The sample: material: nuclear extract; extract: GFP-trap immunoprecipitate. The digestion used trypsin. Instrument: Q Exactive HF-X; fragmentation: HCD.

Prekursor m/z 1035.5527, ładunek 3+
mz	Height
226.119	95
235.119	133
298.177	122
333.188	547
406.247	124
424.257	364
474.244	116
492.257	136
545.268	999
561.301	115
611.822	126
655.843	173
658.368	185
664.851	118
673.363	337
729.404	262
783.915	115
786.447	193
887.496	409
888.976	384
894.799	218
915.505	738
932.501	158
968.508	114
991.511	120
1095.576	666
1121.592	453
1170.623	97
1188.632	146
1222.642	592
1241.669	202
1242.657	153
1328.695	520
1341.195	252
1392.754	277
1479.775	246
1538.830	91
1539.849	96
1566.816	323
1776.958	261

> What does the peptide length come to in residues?
A total of 31 residues.

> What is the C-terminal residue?
R, that is, arginine.

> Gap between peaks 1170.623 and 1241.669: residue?
Between the peaks lies a gap of 71.046, matching alanine (A), for which the residue mass is 71.037.

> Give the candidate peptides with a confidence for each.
{"[Gln->pyro-Glu]-QAKLPHASVPSAASPLSSGLTSFTLKPDGTR": "almost certain"}

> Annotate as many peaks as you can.
* 545.268 = y5+
* 915.505 = b9+
* 1095.576 = y22++
* 1222.642 = y11+
* 333.188 = y3+
* 1328.695 = b14+
* 1121.592 = y10+
* 887.496 = y8+
* 888.976 = y17++
* 424.257 = b4+
* 673.363 = y6+
* 1566.816 = y15+
* 1392.754 = y13+
* 729.404 = b7+
* 1776.958 = y17+
* 1341.195 = y27++
* 1479.775 = y14+
* 1241.669 = b13+
* 786.447 = y7+
* 658.368 = b6+
* 655.843 = b14-H2O++
* 932.501 = y18++
* 1188.632 = y24++
* 492.257 = internal-PHASV
* 235.119 = internal-PH
* 611.822 = y11++
* 406.247 = b4-H2O+
* 298.177 = internal-SPL
* 664.851 = b14++
* 561.301 = y10++
* 783.915 = y15++
* 1170.623 = b12+
* 1538.830 = b16+

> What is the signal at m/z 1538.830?
The peak at m/z 1538.830 is b16+: the first 16 residues (QAKLPHASVPSAASPL), charge 1+.

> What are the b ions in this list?
b4, b6, b7, b9, b12, b13, b14 and b16.